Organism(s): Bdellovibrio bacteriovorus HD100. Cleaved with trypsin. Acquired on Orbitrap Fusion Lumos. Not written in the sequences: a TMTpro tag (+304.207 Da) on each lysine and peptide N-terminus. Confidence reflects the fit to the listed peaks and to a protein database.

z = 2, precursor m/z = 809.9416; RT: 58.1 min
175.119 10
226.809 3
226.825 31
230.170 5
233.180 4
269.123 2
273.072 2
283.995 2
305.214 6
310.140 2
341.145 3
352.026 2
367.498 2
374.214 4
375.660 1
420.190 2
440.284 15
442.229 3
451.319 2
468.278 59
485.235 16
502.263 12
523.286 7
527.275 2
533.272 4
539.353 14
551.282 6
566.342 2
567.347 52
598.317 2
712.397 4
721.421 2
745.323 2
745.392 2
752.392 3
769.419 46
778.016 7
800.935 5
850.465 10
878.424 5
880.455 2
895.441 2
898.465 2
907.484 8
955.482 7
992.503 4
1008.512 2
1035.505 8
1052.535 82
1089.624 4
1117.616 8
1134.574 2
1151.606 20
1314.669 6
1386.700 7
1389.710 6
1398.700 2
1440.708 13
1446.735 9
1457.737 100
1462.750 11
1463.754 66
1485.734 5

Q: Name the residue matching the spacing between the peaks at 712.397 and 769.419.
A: Difference 57.022, in line with glycine (G) (residue mass 57.021).

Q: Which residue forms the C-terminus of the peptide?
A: Arginine, written R.

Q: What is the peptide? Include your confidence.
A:
#1 YVPGEGPLPTER: 99%

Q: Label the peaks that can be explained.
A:
mz,ion
175.119,y1
502.263,y4
712.397,y6
769.419,y7
898.465,y8
955.482,y9
1052.535,y10
1151.606,y11
468.278,b1
567.347,b2
721.421,b4
850.465,b5
907.484,b6
1117.616,b8
485.235,y4-NH3
598.317,y5-NH3
752.392,y7-NH3
880.455,y8-H2O
1035.505,y10-NH3
1134.574,y11-NH3
440.284,a1
539.353,a2
1089.624,a8
800.935,parent-H2O^2
341.145,internal-PGEG
551.282,internal-PGEGPL
305.214,cleaved tag

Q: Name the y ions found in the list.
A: y1, y4, y6, y7, y8, y9, y10 and y11.

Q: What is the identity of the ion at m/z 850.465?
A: The peak at m/z 850.465 belongs to b5, i.e. the first 5 residues (YVPGE), charge 1+.